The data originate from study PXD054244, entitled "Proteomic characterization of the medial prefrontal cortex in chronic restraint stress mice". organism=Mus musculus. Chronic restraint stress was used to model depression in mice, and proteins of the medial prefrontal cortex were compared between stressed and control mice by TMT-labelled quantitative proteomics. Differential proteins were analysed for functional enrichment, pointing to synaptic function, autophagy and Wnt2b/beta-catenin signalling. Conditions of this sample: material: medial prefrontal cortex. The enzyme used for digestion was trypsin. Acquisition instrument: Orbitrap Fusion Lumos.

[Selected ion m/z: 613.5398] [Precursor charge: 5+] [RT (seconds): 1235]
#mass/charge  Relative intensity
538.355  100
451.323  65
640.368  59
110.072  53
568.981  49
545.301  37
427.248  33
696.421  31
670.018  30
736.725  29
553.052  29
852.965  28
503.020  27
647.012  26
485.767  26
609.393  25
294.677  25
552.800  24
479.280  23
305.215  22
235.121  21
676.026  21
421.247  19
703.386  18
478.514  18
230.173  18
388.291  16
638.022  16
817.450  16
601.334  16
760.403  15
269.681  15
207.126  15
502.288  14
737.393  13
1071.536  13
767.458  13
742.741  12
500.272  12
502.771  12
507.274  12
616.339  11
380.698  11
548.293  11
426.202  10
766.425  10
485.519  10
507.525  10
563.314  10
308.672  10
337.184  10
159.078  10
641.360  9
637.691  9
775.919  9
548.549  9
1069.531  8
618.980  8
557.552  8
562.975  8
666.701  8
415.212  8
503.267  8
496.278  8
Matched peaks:
110.072  imm H
159.078  int(AS)
207.126  int(PH-CO)
235.121  int(PH)
269.681  y2^2
305.215  cleaved tag
308.672  b3^2
337.184  b4^2
380.698  b5^2
415.212  b6-H2O^2
426.202  int(PQEA)
427.248  b7^3
451.323  y1
479.280  b2
502.288  b9^3
538.355  y2
545.301  b10^3
568.981  b11^3
601.334  b12^3
609.393  y3
616.339  b3
640.368  b7^2
647.012  b13^3
676.026  b14^3
696.421  y4
742.741  b16^3
760.403  b5
767.458  y5
817.450  b10^2
852.965  b11^2
Candidates, best first: {"(tmtpro)-SSHGSSK(tmtpro)PQEAPHSVTAASASK(tmtpro)": "confident, 99%"}
Modified residues: a TMTpro tag on the N-terminus, a TMTpro tag on K7 and a TMTpro tag on K22; Intensity explained: 61%; Cleavages seen: 17 of 21; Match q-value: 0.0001; Source protein: Neurobeachin (Nbea, Q9EPN1); Observed mass: 3062.663 Da